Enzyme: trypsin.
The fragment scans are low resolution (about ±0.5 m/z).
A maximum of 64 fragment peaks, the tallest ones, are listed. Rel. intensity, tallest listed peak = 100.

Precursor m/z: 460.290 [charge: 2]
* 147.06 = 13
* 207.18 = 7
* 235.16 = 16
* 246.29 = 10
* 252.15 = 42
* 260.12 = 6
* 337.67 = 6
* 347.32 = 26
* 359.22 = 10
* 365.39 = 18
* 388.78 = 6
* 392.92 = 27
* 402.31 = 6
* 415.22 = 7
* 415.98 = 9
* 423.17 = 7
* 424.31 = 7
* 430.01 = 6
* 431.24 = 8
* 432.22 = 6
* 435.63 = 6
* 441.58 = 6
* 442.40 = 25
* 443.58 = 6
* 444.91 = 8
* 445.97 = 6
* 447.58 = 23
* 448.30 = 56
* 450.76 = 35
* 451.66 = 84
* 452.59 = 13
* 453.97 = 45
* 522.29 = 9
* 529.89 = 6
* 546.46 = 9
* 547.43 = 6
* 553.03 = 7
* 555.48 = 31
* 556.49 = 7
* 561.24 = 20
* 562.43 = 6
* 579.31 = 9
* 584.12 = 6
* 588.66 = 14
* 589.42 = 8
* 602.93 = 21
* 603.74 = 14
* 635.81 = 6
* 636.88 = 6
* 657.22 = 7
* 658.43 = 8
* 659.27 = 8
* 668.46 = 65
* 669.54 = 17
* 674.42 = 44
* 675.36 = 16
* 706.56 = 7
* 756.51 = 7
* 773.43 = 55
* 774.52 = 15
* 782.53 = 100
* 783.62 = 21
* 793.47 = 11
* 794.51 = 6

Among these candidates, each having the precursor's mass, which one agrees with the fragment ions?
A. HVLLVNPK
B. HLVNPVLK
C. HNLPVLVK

Choice C, HNLPVLVK. Count the b and y ions that match: 4 for A, 7 for B and 12 for C.

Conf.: 99%
Marked peaks:
782.53 → y7
451.66 → p-H2O 2+
668.46 → y6
773.43 → b7
674.42 → b6
252.15 → b2
555.48 → y5
347.32 → b3-H2O
783.62 → y7 iso1
561.24 → b5
365.39 → b3
669.54 → y6 iso1
235.16 → b2-NH3
675.36 → b6 iso1
774.52 → b7 iso1
147.06 → y1
359.22 → y3
246.29 → y2
756.51 → b7-NH3
556.49 → y5 iso1
562.43 → b5 iso1